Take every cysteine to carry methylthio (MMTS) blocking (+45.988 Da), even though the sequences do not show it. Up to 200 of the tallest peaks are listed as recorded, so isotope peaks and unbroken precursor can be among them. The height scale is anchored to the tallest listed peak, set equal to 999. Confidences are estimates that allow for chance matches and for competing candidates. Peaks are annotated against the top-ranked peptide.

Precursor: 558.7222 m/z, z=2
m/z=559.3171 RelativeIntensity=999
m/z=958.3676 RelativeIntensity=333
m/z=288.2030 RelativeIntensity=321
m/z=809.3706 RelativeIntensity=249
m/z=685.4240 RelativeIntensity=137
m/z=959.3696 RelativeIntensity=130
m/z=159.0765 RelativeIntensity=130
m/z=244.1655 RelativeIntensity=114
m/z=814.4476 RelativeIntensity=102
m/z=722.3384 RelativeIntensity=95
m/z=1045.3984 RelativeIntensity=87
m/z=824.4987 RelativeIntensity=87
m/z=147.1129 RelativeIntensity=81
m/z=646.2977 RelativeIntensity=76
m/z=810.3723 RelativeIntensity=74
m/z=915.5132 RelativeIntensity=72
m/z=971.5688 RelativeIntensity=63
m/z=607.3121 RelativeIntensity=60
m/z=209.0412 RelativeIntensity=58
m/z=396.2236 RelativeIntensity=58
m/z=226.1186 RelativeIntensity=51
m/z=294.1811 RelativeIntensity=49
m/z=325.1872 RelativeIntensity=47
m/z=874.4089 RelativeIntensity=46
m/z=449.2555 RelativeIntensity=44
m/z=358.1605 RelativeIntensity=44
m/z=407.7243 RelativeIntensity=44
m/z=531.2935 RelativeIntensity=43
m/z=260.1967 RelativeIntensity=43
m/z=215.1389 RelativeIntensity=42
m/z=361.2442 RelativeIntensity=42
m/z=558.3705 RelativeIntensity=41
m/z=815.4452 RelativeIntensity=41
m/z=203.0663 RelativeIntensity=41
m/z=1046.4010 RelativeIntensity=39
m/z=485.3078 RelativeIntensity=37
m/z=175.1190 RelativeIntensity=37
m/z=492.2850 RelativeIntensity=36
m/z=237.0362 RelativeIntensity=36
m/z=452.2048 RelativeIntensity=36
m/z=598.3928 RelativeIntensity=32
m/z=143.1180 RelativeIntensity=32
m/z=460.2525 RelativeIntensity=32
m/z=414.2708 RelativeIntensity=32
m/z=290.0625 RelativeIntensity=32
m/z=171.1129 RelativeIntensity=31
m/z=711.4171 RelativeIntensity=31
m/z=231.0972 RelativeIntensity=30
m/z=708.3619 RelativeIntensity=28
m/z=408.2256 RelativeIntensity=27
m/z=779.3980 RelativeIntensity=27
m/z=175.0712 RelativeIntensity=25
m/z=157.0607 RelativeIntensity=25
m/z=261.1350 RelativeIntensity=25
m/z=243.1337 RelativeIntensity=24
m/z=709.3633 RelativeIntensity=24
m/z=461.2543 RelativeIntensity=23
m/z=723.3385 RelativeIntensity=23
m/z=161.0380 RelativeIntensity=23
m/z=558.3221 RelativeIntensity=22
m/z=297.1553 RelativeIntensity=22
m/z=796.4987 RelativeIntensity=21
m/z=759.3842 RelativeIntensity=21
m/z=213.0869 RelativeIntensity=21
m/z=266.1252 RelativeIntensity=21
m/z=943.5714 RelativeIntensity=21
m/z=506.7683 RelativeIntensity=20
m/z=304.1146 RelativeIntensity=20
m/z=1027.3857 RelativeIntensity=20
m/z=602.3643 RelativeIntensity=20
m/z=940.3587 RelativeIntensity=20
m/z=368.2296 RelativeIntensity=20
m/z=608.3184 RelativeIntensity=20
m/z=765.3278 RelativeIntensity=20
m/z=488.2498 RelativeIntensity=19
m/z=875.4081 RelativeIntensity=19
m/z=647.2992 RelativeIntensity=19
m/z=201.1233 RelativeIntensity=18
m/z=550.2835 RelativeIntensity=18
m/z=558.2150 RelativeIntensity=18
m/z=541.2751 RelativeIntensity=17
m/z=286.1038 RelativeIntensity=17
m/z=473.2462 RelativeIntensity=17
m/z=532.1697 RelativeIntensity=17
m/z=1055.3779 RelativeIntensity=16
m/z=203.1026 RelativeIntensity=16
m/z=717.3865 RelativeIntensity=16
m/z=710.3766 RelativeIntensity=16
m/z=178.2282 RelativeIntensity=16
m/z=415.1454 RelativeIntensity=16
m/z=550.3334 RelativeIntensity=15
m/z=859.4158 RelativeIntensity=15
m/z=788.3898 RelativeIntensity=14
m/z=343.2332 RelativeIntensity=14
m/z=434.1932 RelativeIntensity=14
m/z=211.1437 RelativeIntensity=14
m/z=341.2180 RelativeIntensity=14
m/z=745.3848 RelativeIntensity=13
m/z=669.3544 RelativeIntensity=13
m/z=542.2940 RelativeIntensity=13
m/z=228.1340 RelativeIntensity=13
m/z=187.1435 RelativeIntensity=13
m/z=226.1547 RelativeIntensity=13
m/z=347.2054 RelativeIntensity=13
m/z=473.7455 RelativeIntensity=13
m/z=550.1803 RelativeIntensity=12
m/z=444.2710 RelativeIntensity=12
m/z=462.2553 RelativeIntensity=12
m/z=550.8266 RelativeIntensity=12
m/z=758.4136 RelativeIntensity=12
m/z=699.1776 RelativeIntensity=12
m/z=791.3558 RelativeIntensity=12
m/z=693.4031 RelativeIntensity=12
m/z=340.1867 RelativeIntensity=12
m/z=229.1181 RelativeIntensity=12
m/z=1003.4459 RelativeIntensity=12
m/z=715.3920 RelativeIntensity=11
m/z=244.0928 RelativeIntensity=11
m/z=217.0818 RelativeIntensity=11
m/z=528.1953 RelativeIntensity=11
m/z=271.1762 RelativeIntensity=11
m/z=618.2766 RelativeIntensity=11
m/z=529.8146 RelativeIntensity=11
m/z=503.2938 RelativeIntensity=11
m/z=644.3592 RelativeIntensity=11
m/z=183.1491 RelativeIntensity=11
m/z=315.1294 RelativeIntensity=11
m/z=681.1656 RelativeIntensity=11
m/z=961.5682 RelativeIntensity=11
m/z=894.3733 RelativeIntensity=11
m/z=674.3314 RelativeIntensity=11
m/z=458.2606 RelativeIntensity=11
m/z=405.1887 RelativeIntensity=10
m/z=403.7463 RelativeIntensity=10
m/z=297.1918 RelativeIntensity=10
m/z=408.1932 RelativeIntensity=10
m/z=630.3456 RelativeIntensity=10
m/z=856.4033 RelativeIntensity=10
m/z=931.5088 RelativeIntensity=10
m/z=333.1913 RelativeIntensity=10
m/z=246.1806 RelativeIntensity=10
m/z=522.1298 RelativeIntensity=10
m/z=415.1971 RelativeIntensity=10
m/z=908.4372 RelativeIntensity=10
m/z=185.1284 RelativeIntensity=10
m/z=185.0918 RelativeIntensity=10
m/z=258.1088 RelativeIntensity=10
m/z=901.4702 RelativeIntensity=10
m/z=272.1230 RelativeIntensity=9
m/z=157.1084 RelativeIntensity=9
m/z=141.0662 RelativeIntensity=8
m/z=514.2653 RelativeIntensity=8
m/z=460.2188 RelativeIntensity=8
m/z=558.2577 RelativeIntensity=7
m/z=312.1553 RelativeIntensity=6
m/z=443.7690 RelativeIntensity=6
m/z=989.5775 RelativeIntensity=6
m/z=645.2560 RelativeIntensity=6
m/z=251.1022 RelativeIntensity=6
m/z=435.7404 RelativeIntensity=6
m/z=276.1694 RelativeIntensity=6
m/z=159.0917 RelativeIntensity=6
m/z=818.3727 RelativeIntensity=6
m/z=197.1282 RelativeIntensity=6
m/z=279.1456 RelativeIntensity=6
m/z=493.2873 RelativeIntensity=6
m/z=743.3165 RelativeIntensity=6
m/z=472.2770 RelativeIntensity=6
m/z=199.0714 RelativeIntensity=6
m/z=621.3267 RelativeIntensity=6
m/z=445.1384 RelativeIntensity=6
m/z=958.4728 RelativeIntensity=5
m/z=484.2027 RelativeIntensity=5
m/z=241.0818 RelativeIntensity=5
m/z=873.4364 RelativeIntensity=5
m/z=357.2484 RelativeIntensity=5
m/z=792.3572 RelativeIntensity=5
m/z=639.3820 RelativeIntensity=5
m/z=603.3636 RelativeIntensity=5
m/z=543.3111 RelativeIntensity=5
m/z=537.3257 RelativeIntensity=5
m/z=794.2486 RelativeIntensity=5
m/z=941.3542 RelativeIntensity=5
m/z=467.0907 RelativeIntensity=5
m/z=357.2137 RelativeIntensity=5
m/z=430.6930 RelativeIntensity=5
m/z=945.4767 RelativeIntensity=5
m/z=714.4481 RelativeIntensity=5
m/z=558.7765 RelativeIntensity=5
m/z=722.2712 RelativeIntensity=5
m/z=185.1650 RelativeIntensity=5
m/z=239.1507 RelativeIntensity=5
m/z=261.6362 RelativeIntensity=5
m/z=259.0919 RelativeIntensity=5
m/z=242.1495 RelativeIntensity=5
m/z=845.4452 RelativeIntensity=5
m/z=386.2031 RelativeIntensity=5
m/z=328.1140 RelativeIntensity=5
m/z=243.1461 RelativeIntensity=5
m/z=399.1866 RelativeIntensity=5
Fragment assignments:
y1 147.1129
y2 260.1967
y3 361.2442
y4 492.2850
y5 607.3121
y6 722.3384
y7 809.3706
y7++ 405.1887
y8 958.3676
y9 1045.3984
b2 159.0765
y3-H2O 343.2332
y7-H2O 791.3558
y8-H2O 940.3587
y9-H2O 1027.3857
b2-H2O 141.0662
b3-H2O 290.0625
internal-CSDD 467.0907
y4 13C 493.2873
y5 13C 608.3184
y6 13C 723.3385
y7-H2O 13C 792.3572
y7 13C 810.3723
y8-H2O 13C 941.3542
y8 13C 959.3696
y9 13C 1046.4010
Leading candidate: ASCSDDMTLK
Confidence in the match: almost certain, 99%
Modified residues: only the fixed ones | Formula: C42H73N11O18S3 | Share of listed intensity explained: 25% | Bonds covered: 9 of 9 | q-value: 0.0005 | Precursor neutral mass: 1115.430 Da | Termini: one end was not made by the enzyme

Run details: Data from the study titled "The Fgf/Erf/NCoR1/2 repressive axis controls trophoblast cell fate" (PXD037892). This one is from Mus musculus. Conditions of this sample: strain: TSGFP trophoblast stem cell line; material: trophoblast stem cells; genotype: Tbl1x-3xFlag overexpression; treatment: PD0325901; dose: 3 µM; extract: anti-FLAG co-immunoprecipitation of nuclear extract, on-bead digest; method: Orbitrap Fusion Lumos. Digestion protease: trypsin. Ion dissociation was performed by HCD.